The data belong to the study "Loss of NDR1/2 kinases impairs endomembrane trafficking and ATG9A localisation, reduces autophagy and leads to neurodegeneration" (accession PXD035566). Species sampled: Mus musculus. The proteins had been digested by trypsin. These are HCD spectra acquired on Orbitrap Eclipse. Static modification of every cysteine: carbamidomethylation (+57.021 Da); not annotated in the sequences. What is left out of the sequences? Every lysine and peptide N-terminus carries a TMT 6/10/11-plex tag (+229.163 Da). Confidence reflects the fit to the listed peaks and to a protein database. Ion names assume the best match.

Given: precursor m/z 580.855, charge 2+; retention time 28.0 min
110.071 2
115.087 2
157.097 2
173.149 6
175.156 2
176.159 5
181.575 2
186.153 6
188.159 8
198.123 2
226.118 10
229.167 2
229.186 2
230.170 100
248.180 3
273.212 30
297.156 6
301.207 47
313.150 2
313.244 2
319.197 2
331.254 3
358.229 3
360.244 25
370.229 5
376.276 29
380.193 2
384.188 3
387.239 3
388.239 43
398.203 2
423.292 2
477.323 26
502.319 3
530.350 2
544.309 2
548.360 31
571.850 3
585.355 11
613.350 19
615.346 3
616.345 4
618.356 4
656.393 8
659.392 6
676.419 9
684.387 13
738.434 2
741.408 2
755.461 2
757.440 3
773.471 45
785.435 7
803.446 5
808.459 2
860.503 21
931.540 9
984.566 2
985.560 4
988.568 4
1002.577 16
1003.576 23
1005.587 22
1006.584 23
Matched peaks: 376.276 [y1]; 477.323 [y2]; 548.360 [y3]; 676.419 [y4]; 773.471 [y5]; 387.239 [y5++]; 860.503 [y6]; 301.207 [b1]; 388.239 [b2]; 613.350 [b4]; 684.387 [b5]; 785.435 [b6]; 530.350 [y3-H2O]; 659.392 [y4-NH3]; 755.461 [y5-H2O]; 370.229 [b2-H2O]; 273.212 [a1]; 360.244 [a2]; 585.355 [a4]; 656.393 [a5]; 757.440 [a6]; 571.850 [p-H2O++]; 198.123 [internal PQ-CO]; 226.118 [internal PQ]; 297.156 [internal PQA]; 313.150 [internal SPQ]; 384.188 [internal SPQA]; 398.203 [internal PQAT]; 230.170 [cleaved tag]
Proposed peptide: ASPQATK, 99%
Matched intensity: 74%; Cleavages seen: 6 of 6; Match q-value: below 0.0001; Source protein: Protein bassoon (Bsn, O88737); Species: Mus musculus; Precursor neutral mass: 1159.695 Da; Residues the ladder does not order: none